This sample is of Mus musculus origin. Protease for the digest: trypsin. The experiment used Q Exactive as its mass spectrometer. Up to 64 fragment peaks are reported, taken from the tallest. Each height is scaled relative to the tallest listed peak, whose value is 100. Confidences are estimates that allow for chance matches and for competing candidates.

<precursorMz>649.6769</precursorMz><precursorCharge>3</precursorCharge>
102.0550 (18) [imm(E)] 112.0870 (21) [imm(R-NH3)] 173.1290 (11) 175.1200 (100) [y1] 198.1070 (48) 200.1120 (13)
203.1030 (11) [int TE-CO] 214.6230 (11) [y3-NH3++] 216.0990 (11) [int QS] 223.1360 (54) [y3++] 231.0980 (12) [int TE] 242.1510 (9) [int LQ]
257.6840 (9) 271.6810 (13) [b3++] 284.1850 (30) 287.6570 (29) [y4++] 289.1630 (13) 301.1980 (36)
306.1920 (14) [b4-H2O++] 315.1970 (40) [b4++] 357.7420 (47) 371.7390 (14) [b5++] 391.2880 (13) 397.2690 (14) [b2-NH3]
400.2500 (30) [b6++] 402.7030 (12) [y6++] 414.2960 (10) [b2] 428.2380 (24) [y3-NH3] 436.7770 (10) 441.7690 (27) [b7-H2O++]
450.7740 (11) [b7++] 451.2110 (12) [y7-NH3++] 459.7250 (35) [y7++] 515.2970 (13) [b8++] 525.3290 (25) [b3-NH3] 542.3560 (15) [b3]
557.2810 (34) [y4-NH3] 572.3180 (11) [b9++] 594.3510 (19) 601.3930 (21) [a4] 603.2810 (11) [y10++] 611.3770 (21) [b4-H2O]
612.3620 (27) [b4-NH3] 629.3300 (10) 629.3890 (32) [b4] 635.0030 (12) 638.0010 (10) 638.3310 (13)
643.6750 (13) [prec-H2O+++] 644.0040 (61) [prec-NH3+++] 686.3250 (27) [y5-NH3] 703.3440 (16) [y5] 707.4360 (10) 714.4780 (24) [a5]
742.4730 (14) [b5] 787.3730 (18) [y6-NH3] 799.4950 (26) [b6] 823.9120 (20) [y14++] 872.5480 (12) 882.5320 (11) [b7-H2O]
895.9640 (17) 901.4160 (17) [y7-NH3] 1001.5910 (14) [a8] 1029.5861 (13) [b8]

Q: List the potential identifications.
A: {"[iTRAQ4plex]-RLQSIGTENTEENRR": "confident"}

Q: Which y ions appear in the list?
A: y1, y3, y4, y5, y6, y7, y10 and y14.